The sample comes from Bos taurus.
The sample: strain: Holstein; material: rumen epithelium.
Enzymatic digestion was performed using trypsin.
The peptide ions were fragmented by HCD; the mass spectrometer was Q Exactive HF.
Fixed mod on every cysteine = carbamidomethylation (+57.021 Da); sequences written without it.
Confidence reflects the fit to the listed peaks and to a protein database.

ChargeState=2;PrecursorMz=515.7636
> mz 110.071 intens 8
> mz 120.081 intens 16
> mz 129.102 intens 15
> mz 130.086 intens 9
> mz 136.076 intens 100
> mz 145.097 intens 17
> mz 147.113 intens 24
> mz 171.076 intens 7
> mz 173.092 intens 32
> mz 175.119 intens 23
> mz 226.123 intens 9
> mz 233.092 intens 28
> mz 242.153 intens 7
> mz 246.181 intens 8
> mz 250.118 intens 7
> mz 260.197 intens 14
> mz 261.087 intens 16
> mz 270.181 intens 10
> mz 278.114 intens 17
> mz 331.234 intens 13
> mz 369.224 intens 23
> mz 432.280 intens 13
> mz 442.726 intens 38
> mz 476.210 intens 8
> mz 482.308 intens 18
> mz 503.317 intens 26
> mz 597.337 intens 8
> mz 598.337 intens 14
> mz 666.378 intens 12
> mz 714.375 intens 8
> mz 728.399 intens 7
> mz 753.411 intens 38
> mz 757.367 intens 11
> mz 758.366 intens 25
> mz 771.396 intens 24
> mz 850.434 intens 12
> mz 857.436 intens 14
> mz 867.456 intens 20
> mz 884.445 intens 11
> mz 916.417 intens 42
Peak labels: 147.113: y1, 260.197: y2, 331.234: y3, 432.280: y4, 503.317: y5, 666.378: y6, 753.411: y7, 867.456: y8, 278.114: b2, 129.102: y1-H2O, 130.086: y1-NH3, 850.434: y8-NH3, 261.087: b2-NH3, 250.118: a2, 136.076: immonium Y
Candidates, best first:
- YNSYATALK [0.99]
Precursor error: -0.4 ppm; Protein's organism: Bos taurus
Probable co-eluting peptide: TAVCDIPPR (2+, m/z 514.76): 173.092: b2, 175.119: y1, 369.224: y3, 482.308: y4, 597.337: y5, 757.367: y6